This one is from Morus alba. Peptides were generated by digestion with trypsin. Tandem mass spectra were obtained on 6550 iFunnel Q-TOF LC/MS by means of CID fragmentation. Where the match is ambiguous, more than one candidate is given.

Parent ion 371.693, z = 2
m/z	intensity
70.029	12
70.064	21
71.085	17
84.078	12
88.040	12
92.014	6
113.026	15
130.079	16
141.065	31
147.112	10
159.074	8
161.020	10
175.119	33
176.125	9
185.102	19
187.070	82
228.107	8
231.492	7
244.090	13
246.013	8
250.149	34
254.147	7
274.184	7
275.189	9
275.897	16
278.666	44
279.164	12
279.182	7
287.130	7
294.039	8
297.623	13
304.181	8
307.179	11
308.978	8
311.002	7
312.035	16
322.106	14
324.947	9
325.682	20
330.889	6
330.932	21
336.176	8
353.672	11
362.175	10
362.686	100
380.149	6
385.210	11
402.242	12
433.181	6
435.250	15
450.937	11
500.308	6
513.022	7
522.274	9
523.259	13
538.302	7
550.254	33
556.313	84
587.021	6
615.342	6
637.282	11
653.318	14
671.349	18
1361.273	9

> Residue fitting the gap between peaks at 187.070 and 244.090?
Peak-to-peak difference 57.020; matches glycine (G), residue mass 57.021.

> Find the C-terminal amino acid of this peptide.
Arginine, symbol R.

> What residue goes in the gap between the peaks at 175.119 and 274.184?
Peak-to-peak difference 99.065; matches valine (V), residue mass 99.068.

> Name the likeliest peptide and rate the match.
ADGPQVR (confidence 90%)

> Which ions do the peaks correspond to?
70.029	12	?
70.064	21	immonium P
71.085	17	?
84.078	12	?
88.040	12	immonium D
92.014	6	?
113.026	15	?
130.079	16	?
141.065	31	?
147.112	10	?
159.074	8	a2
161.020	10	?
175.119	33	y1
176.125	9	y1 isotope
185.102	19	?
187.070	82	b2
228.107	8	?
231.492	7	?
244.090	13	b3
246.013	8	?
250.149	34	y4^2+
254.147	7	?
274.184	7	y2
275.189	9	?
275.897	16	?
278.666	44	y5^2+
279.164	12	?
279.182	7	?
287.130	7	?
294.039	8	?
297.623	13	?
304.181	8	?
307.179	11	?
308.978	8	?
311.002	7	?
312.035	16	?
322.106	14	?
324.947	9	?
325.682	20	?
330.889	6	?
330.932	21	?
336.176	8	y6^2+
353.672	11	?
362.175	10	?
362.686	100	p-18^2+
380.149	6	?
385.210	11	y3-17
402.242	12	y3
433.181	6	?
435.250	15	?
450.937	11	?
500.308	6	?
513.022	7	?
522.274	9	?
523.259	13	?
538.302	7	?
550.254	33	b6-18
556.313	84	y5
587.021	6	?
615.342	6	?
637.282	11	?
653.318	14	?
671.349	18	y6
1361.273	9	?

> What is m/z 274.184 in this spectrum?
Peak at m/z 274.184, assigned y2: the last 2 residues (VR), charge 1+.

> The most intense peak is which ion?
Ion: p-18^2+. m/z: 362.686. Corresponds to the whole peptide after loss of water.